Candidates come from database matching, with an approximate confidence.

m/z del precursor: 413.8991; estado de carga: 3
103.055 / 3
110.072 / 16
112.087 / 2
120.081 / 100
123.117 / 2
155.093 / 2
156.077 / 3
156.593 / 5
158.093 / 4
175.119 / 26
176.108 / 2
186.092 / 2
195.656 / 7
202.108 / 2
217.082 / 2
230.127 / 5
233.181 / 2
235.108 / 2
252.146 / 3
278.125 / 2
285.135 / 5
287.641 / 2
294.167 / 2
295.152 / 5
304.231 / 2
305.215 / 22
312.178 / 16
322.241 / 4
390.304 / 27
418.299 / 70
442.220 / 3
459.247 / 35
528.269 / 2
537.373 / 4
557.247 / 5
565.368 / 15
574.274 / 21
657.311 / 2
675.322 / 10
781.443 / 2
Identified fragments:
m/z 175.12: y1
m/z 312.18: y2
m/z 156.59: y2++
m/z 459.25: y3
m/z 230.13: y3++
m/z 574.27: y4
m/z 287.64: y4++
m/z 675.32: y5
m/z 418.30: b1
m/z 565.37: b2
m/z 781.44: b4
m/z 158.09: y1-NH3
m/z 294.17: y2-H2O
m/z 295.15: y2-NH3
m/z 442.22: y3-NH3
m/z 557.25: y4-NH3
m/z 657.31: y5-H2O
m/z 390.30: a1
m/z 537.37: a2
m/z 217.08: int(TN[Deamidated])
m/z 285.14: int(FH)
m/z 110.07: Imm-H
m/z 112.09: Imm-R-NH3
m/z 120.08: Imm-F
m/z 305.22: whole tag
Best candidate: [TMTpro]-IFTN[Deamidated]FHR
How sure: weak
Not ruled out: [TMTpro]-LFTN[Deamidated]FHR - weak
Leucine and isoleucine cannot be told apart here.

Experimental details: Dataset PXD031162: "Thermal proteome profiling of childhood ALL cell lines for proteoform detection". Species: Homo sapiens. Sample conditions: material: cells; health: childhood B cell precursor acute lymphoblastic leukemia; extract: soluble protein after heat treatment; fraction: 55. The protease here was trypsin. Instrument = Q Exactive HF; fragmentation = HCD.